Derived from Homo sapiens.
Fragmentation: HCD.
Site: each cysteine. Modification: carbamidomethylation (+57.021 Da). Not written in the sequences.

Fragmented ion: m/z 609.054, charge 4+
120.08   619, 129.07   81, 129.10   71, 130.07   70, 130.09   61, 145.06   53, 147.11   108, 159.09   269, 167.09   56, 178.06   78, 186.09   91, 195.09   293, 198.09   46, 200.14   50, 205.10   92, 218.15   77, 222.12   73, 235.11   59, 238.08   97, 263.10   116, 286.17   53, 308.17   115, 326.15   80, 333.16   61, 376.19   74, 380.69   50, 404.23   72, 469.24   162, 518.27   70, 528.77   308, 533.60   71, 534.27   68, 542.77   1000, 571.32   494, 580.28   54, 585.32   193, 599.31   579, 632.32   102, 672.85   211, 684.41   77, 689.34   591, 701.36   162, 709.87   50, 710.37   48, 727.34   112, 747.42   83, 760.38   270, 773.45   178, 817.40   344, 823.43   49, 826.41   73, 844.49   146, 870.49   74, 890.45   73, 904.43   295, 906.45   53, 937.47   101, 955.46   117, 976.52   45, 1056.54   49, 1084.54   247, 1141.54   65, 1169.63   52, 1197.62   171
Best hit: GHLFRPDNFIFGQSGAGNNWAK (0.99)
Modifications: none; Elemental formula: C111H157N33O30; Share of listed intensity explained: 68%; Bond coverage: 17 of 21; Species: Homo sapiens; Neutral mass: 2432.187 Da
Matched peaks:
120.08   619 <imm. F>, 129.07   81 <internal-GA>, 129.10   71 <y1-H2O+>, 130.07   70 <?>, 130.09   61 <y1-NH3+>, 145.06   53 <internal-SG>, 147.11   108 <y1+>, 159.09   269 <imm. W>, 167.09   56 <a2+>, 178.06   78 <?>, 186.09   91 <internal-GQ>, 195.09   293 <b2+>, 198.09   46 <?>, 200.14   50 <y2-H2O+>, 205.10   92 <internal-FG>, 218.15   77 <y2+>, 222.12   73 <?>, 235.11   59 <?>, 238.08   97 <?>, 263.10   116 <?>, 286.17   53 <?>, 308.17   115 <b3+>, 326.15   80 <?>, 333.16   61 <internal-FGQ>, 376.19   74 <?>, 380.69   50 <y7++>, 404.23   72 <y3+>, 469.24   162 <b8++>, 518.27   70 <y4+>, 528.77   308 <?>, 533.60   71 <?>, 534.27   68 <?>, 542.77   1000 <b9++>, 571.32   494 <?>, 580.28   54 <?>, 585.32   193 <?>, 599.31   579 <b10++>, 632.32   102 <y5+>, 672.85   211 <b11++>, 684.41   77 <?>, 689.34   591 <y6+>, 701.36   162 <b12++>, 709.87   50 <?>, 710.37   48 <?>, 727.34   112 <?>, 747.42   83 <?>, 760.38   270 <y7+>, 773.45   178 <?>, 817.40   344 <y8+>, 823.43   49 <b7+>, 826.41   73 <?>, 844.49   146 <?>, 870.49   74 <?>, 890.45   73 <?>, 904.43   295 <y9+>, 906.45   53 <?>, 937.47   101 <b8+>, 955.46   117 <?>, 976.52   45 <?>, 1056.54   49 <a9+>, 1084.54   247 <b9+>, 1141.54   65 <?>, 1169.63   52 <a10+>, 1197.62   171 <b10+>